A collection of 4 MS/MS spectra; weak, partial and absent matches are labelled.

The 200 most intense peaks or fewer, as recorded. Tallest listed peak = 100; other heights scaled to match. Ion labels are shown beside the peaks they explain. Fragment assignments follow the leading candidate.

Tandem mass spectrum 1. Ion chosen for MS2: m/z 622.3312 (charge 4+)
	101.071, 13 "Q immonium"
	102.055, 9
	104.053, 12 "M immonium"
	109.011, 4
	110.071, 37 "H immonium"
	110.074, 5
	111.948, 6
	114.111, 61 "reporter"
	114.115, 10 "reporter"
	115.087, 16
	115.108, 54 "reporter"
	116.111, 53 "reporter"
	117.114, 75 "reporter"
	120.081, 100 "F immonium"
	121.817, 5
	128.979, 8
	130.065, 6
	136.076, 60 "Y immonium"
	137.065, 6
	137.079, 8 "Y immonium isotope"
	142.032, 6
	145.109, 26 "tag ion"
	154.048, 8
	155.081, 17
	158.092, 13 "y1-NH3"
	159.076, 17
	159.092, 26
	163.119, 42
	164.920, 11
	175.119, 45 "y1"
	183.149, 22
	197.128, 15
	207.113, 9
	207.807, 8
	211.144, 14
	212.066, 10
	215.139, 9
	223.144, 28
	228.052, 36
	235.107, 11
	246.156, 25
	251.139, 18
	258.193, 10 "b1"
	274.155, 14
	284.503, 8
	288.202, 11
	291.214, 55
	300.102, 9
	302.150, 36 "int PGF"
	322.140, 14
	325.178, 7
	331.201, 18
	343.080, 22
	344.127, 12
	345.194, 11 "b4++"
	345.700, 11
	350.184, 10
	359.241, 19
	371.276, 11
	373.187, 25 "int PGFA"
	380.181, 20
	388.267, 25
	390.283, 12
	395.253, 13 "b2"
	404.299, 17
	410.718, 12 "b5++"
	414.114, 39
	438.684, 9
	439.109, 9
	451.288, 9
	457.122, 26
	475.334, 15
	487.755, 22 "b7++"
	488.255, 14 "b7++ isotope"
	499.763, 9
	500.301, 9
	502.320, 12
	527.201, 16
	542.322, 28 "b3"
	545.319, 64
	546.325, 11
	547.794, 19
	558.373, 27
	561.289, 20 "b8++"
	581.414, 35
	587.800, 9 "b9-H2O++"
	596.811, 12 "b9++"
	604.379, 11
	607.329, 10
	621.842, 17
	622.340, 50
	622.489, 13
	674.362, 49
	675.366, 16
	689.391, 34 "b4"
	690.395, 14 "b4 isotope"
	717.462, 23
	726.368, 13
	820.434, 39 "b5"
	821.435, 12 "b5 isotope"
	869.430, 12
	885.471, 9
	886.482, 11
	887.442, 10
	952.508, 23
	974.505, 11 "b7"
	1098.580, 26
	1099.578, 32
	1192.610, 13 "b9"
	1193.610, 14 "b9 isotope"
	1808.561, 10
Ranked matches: {"(itraq4)-LHFFMPGFAPLTSRGSQQYR picked at isotope +2": "70%"}
Precursor neutral mass: 2485.296 Da (M+2 peak)

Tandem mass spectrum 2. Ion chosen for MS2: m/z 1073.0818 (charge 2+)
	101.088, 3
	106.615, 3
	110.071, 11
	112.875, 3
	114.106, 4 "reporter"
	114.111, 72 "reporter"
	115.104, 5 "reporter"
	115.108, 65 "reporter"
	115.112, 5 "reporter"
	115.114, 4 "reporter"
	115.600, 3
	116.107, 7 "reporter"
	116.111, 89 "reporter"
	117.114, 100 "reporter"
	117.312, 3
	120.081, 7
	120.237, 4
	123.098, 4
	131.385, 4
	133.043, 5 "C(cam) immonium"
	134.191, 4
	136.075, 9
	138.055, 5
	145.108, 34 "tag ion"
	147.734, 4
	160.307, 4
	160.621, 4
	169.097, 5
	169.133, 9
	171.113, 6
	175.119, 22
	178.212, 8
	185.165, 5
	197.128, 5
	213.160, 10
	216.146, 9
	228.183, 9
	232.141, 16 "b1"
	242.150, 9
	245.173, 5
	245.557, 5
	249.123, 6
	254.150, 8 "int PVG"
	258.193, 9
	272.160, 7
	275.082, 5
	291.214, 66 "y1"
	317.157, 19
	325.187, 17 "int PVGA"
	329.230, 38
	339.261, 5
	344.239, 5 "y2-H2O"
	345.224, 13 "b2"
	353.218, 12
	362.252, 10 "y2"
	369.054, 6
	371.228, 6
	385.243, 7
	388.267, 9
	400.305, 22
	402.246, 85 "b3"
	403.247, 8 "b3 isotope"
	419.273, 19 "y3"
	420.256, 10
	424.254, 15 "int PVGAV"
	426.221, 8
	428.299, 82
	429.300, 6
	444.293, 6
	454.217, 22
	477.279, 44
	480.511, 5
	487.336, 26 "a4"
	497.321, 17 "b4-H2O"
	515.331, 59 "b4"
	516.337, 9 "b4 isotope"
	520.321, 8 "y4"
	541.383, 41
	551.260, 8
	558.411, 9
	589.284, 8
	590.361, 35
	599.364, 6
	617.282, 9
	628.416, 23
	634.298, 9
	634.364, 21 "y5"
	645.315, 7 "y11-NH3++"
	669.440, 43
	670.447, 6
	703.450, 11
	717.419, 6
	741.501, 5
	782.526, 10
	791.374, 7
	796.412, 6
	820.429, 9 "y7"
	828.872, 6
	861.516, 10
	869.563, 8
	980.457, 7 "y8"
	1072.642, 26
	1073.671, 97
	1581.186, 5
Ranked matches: {"(itraq4)-SLGLPVGAVINC(cam)ADNTGAK(itraq4)": "99%"}
Precursor neutral mass: 2144.149 Da

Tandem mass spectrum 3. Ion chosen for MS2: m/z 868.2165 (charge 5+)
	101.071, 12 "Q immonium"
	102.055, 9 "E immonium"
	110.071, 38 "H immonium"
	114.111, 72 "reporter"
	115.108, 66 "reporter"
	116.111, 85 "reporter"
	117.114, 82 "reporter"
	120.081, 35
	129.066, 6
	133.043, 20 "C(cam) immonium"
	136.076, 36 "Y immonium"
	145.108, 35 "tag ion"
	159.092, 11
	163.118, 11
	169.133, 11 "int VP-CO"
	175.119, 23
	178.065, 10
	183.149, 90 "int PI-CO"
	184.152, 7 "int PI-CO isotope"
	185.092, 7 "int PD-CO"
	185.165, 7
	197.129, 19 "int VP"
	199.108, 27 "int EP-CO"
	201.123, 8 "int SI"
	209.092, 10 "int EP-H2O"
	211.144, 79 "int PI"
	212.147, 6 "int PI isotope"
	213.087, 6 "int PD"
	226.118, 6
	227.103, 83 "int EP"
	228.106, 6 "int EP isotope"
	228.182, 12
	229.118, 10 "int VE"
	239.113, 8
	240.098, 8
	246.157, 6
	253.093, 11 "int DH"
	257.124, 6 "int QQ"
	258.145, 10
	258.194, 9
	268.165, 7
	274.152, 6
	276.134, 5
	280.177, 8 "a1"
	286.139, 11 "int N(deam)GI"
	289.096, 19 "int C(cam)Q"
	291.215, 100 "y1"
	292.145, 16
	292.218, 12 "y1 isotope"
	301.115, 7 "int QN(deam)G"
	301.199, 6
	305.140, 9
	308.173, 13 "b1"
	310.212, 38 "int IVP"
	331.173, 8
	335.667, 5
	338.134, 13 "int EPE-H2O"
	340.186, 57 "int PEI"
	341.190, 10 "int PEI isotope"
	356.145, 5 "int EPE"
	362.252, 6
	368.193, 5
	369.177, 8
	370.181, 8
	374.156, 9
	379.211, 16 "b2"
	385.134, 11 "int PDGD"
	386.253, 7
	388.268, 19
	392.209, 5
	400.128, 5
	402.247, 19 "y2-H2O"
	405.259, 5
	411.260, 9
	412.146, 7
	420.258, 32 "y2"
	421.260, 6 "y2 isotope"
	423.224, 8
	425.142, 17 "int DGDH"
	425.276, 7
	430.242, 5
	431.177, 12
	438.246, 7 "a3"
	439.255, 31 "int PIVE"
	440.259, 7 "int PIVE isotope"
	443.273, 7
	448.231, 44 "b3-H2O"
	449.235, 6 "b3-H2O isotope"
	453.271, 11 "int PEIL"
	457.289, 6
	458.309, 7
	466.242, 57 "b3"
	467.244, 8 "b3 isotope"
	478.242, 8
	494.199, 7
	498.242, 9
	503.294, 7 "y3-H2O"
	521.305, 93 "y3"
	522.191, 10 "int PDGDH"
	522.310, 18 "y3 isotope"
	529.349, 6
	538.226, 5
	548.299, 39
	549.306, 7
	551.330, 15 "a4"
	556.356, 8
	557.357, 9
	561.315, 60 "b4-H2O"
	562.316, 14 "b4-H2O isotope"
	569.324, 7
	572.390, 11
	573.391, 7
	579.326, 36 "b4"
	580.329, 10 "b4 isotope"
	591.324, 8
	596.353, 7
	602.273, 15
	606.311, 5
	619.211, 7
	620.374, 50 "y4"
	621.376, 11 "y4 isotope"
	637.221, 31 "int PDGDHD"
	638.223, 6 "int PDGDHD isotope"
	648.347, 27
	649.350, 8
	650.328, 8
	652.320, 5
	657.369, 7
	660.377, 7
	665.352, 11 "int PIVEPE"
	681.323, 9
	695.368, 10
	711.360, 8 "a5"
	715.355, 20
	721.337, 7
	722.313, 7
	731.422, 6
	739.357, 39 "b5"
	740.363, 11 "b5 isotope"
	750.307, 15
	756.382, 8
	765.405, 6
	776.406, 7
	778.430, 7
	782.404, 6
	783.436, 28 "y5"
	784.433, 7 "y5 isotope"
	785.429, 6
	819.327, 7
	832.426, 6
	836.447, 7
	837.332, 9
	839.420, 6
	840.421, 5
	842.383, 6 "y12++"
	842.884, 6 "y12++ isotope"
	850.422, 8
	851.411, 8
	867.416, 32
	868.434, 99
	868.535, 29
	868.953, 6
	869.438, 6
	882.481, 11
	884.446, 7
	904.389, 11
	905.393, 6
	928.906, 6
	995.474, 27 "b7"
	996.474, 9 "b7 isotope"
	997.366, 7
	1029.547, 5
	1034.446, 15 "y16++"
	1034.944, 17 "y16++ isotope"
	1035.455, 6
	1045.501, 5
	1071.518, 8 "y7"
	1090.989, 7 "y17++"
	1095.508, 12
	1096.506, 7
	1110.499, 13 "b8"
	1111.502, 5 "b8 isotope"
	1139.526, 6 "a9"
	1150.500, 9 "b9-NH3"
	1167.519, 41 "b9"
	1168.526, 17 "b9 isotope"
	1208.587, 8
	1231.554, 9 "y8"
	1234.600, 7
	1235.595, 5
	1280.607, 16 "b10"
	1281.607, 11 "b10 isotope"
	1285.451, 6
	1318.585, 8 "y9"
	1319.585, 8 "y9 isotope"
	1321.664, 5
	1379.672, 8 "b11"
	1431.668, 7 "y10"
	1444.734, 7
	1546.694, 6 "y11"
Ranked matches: {"(itraq4)-YASIC(cam)QQN(deam)GIVPIVEPEILPDGDHDLSC(cam)C(cam)QYVTEK(itraq4)": "99%"}
Precursor neutral mass: 4336.046 Da

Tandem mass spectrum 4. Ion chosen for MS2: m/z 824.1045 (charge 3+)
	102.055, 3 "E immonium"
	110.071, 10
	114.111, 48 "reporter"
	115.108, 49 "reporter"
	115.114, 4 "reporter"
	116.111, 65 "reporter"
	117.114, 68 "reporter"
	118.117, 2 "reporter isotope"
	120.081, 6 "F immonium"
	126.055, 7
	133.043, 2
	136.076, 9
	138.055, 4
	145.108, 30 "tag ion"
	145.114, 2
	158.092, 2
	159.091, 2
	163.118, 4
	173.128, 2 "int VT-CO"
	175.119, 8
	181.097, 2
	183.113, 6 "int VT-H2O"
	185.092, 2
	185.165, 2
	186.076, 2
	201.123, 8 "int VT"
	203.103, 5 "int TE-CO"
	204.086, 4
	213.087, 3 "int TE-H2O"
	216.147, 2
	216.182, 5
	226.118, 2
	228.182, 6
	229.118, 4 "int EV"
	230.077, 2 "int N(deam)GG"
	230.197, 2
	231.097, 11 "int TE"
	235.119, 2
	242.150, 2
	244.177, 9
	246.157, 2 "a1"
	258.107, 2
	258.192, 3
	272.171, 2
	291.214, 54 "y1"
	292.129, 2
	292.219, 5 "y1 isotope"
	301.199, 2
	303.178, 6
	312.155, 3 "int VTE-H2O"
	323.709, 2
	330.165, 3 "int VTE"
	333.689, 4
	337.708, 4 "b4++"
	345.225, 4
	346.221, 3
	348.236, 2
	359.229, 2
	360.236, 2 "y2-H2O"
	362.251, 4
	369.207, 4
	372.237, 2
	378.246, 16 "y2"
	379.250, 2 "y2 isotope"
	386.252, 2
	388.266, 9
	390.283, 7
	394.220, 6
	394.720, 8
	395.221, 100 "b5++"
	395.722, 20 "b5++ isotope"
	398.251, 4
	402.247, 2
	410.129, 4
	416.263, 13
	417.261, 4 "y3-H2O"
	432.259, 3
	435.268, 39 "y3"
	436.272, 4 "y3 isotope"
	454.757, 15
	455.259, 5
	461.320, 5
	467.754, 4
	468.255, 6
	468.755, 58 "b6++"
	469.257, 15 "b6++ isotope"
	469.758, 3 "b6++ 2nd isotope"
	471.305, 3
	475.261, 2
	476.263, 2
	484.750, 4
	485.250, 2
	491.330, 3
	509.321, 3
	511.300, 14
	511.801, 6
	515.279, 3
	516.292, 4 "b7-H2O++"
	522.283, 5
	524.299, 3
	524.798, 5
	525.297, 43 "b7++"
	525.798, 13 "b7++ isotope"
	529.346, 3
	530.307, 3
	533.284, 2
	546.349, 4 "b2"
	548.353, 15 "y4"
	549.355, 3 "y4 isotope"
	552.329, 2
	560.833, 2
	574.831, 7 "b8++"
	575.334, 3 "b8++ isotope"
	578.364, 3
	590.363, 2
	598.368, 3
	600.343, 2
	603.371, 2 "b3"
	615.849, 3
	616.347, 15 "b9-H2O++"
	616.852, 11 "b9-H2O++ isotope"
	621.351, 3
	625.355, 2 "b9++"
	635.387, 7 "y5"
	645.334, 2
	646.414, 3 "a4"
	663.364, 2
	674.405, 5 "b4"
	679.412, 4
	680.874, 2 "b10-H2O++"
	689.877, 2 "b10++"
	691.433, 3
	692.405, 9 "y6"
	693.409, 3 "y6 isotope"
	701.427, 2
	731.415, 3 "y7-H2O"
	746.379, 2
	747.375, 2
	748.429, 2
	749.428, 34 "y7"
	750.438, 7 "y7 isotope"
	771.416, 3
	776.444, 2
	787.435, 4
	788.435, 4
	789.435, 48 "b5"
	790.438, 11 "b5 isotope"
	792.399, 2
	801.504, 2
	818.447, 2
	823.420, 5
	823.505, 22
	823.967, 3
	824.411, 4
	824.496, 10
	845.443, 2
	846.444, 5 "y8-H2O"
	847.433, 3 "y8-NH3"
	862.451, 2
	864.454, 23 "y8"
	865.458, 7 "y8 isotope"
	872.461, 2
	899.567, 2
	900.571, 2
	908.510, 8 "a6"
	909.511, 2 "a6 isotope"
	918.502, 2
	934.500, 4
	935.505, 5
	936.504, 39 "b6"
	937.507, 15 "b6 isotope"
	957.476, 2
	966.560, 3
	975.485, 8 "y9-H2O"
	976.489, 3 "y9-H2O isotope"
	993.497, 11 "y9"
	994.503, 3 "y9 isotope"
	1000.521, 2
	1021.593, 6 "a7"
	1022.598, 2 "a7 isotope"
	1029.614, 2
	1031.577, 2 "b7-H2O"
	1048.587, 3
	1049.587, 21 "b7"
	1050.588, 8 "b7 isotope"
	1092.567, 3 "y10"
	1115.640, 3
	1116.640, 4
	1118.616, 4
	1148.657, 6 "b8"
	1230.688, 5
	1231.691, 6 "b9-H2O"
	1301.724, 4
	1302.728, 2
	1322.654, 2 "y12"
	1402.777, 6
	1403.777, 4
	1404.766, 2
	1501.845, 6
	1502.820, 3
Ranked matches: {"(itraq4)-EK(itraq4)GADFLVTEVEN(deam)GGSLGSK(itraq4)": "99%"}
Precursor neutral mass: 2469.292 Da

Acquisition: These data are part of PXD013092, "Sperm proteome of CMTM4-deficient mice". Sample: Mus musculus. Sample details: material: sperm; itraq mix: Cmtm4 knockout and wild type. Proteins were subjected to digestion with trypsin. Recorded on Q Exactive.